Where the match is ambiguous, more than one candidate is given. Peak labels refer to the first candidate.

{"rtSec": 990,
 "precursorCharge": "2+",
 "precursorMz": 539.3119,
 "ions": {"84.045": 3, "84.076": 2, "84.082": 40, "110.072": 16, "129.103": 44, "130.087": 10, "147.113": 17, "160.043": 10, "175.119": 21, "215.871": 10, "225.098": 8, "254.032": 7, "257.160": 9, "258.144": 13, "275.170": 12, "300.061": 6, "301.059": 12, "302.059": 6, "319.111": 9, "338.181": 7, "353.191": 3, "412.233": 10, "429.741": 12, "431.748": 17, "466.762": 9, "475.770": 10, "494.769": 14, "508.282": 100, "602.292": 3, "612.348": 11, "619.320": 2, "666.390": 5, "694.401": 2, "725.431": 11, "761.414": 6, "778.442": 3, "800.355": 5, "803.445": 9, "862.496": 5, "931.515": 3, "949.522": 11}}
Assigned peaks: {"508.282": "y4-NH3+", "129.103": "y1-H2O+", "84.082": "imm K-NH3", "147.113": "y1+", "431.748": "y7++", "110.072": "imm H", "258.144": "y2-NH3+", "275.170": "y2+", "949.522": "y8+", "612.348": "y5+", "725.431": "y6+", "412.233": "y3+", "130.087": "y1-NH3+", "257.160": "y2-H2O+", "803.445": "b7+", "225.098": "int(SH)", "338.181": "int(SHL)", "862.496": "y7+", "666.390": "b6+", "931.515": "b8+", "353.191": "b3+", "84.045": "imm Q-NH3"}
First choice: KSHLSIHQK (confidence 99%)
Modifications: none
Precursor mass error: +0.2 ppm
Matched intensity: 71%
Cleavages seen: 7 of 8
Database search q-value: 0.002
Measured neutral mass: 1076.609 Da
Specificity: one end was not made by the enzyme
Stretches of unproven order: S5-I6

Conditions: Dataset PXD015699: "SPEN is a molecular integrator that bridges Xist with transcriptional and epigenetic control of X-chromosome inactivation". Organism of origin: Mus musculus. The enzyme used for digestion was trypsin. Instrument and fragmentation method: Q Exactive HF-X, HCD.